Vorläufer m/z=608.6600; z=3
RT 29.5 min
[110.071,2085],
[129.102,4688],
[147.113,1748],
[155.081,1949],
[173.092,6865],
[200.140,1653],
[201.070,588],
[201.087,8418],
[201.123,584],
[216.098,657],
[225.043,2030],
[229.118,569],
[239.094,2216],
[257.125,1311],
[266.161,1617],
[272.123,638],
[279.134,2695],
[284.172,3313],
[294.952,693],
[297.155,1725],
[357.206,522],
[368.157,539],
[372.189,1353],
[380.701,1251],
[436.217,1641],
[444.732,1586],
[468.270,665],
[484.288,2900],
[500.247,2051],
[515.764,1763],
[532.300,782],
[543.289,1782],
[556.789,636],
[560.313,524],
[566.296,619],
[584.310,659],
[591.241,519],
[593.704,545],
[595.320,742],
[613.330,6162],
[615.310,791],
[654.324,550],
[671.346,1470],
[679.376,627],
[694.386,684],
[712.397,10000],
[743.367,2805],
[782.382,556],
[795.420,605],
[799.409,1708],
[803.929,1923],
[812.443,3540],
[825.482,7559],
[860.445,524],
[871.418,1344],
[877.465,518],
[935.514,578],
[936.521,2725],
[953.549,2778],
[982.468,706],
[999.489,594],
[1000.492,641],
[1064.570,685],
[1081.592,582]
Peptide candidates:
  EIRSQ(deam)QQQLVESLHK | 95%
PTMs: deamidation on Q5
Calculated monoisotopic mass: 1822.9537 Da
Explained intensity: 55%
Cleavages seen: 9 of 14
From protein: Nucleoporin p54 (NUP54, Q7Z3B4)
Protein positions: 201-215
Protein's organism: Homo sapiens
Residues the ladder does not order: E1-Q5, S12-L13
Assignments: y6+ = 712.397 | y7+ = 825.482 | y5+ = 613.330 | y1-H2O+ = 129.102 | y2+ = 284.172 | y4+ = 484.288 | b6+ = 743.367 | y8+ = 953.549 | y8-NH3+ = 936.521 | immonium H = 110.071 | b8++ = 500.247 | y1+ = 147.113 | b7++ = 436.217 | y2-H2O+ = 266.161 | b6++ = 372.189 | b7+ = 871.418 | int(QQ) = 257.125 | b5+ = 615.310 | y9-H2O++ = 532.300 | y5-H2O+ = 595.320 | b8-NH3+ = 982.468 | y9-NH3+ = 1064.570 | y6-H2O+ = 694.386 | y8-H2O++ = 468.270 | b8+ 13C = 1000.492 | b9++ = 556.789 | b8+ = 999.489 | int(SL) = 201.123 | y9+ = 1081.592 | int(VE) = 229.118

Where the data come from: The sample originates from Homo sapiens. Fragmentation type: HCD.